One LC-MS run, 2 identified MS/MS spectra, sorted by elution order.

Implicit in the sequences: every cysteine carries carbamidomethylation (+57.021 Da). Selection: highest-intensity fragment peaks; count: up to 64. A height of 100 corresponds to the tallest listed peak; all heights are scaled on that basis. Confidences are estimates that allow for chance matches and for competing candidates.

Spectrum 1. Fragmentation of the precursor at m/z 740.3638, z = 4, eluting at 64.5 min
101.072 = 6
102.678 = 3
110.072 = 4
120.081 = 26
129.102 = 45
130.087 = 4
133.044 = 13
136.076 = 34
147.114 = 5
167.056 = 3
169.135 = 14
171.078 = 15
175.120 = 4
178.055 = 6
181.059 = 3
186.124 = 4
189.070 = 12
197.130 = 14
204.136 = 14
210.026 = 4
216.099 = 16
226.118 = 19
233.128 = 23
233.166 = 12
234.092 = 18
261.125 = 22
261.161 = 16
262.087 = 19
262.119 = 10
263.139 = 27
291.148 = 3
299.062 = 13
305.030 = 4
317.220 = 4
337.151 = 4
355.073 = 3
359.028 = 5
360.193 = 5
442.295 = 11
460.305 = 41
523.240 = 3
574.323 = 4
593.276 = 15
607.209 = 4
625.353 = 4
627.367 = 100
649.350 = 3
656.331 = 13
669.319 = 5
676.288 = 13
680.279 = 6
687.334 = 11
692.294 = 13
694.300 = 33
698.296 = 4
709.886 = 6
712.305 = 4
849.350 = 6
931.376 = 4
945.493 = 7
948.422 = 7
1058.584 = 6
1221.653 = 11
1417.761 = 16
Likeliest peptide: CTTDENKVPYFNAPVYLENKEQIGK as its M+1 isotope
Reliability: 0.85
Competing matches: CTTDENKVPYFN[+0.9840]APVYLENKEQIGK (prob. 0.05)
Peak annotations, taking the likeliest candidate:
ion	m/z
y1-H2O	129.10
immonium Y	136.08
immonium F	120.08
b2	262.09
a2	234.09
y12	1417.76
internal PYFNA	593.28
y2	204.14
a1	133.04
y10	1221.65
b8	948.42
y8	945.49
y9	1058.58
b7	849.35
immonium Q	101.07
internal VPY	360.19
y1	147.11
y3	317.22
b8-NH3	931.38
y1-NH3	130.09
y5	574.32
y2-H2O	186.12
b5	607.21
b9++	523.24

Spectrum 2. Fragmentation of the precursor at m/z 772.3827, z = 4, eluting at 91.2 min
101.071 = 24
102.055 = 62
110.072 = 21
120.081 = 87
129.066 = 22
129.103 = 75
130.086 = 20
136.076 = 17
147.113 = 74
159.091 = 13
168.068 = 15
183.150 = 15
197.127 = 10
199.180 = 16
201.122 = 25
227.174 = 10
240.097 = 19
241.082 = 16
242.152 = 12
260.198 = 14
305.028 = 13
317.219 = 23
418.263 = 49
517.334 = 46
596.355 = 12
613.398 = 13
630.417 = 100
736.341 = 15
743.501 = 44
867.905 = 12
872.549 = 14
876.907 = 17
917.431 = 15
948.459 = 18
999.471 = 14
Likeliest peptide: [+42.0106]-QFAPIHAEAPEFMEMSVEQEILVTGIK
Reliability: 0.90
Peak annotations:
ion	m/z
y6	630.42
immonium F	120.08
y1-H2O	129.10
y1	147.11
immonium E	102.06
y4	418.26
y5	517.33
y7	743.50
y4-NH3++	201.12
immonium Q	101.07
y3	317.22
immonium H	110.07
y1-NH3	130.09
internal IL-CO	199.18
y2	260.20
y8	872.55
y6-NH3	613.40
internal IL	227.17

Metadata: The sample is from Homo sapiens. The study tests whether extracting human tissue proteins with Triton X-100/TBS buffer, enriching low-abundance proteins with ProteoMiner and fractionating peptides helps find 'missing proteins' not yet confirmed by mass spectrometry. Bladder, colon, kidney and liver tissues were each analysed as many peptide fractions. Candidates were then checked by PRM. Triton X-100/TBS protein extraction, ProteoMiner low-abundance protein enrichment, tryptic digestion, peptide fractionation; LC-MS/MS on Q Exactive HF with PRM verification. The sample: material: colon tissue; method: LC-MS/MS, Q Exactive HF. The sample was digested using trypsin. Ions fragmented via HCD.